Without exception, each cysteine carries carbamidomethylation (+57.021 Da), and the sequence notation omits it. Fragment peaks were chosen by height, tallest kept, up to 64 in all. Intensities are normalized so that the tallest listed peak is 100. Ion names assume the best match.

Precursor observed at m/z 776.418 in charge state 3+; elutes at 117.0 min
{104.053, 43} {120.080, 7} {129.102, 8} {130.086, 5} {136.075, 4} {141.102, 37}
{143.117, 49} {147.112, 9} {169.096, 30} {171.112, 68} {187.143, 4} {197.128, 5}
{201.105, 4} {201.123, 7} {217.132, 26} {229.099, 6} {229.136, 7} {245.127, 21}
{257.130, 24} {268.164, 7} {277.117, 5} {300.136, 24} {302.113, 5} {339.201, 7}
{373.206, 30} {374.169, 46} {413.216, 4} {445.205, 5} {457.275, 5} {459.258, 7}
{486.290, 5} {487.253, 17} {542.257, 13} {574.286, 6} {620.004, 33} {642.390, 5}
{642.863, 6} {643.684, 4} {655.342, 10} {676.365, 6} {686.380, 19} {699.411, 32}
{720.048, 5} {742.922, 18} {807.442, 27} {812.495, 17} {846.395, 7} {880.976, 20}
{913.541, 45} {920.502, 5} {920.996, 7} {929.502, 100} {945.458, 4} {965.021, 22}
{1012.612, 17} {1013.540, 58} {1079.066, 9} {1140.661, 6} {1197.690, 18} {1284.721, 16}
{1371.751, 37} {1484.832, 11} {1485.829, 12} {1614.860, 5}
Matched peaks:
147.112: y1
373.206: y3
486.290: y4
642.390: y5
699.411: y6
812.495: y7
913.541: y8
457.275: y8^2+
1012.612: y9
1140.661: y10
1197.690: y11
1284.721: y12
642.863: y12^2+
1371.751: y13
686.380: y13^2+
1484.832: y14
742.922: y14^2+
807.442: y15^2+
880.976: y16^2+
929.502: y17^2+
965.021: y18^2+
1013.540: y19^2+
1079.066: y20^2+
171.112: b2
129.102: y1-H2O
130.086: y1-NH3
920.502: y17-H2O^2+
920.996: y17-NH3^2+
143.117: a2
141.102: int(PA-CO)
169.096: int(PA)
201.105: int(MP-CO)
201.123: int(IS)
217.132: int(PF-CO)
229.099: int(MP)
245.127: int(PF)
277.117: int(FE)
300.136: int(AMP)
374.169: int(PFE)
413.216: int(PAPF)
445.205: int(APFE)
487.253: int(PFEI)
542.257: int(PAPFE)
574.286: int(PFEIS)
655.342: int(PAPFEI)
104.053: immonium M
120.080: immonium F
1485.829: y14 13C
Best match: VAMPAPFEISSGQVTIGRLPEK
Estimated confidence: high
Monoisotopic mass: 2326.2355 Da; Bonds covered: 19 of 21; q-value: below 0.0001; Order not shown by the fragments: V1-A2, P20-E21

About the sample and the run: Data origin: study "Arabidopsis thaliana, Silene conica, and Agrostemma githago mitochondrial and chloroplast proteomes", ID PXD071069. Conditions of this sample: organism: Arabidopsis thaliana; strain: Col-0; material: purified chloroplasts from rosette leaves; time: about 9 weeks after sowing; medium: potting mix, short day (10 h light); extract: PreOmics iST lysis, S-trap tryptic digest. Protease used: trypsin. The peptide ions were fragmented by HCD; the mass spectrometer was Q Exactive HF.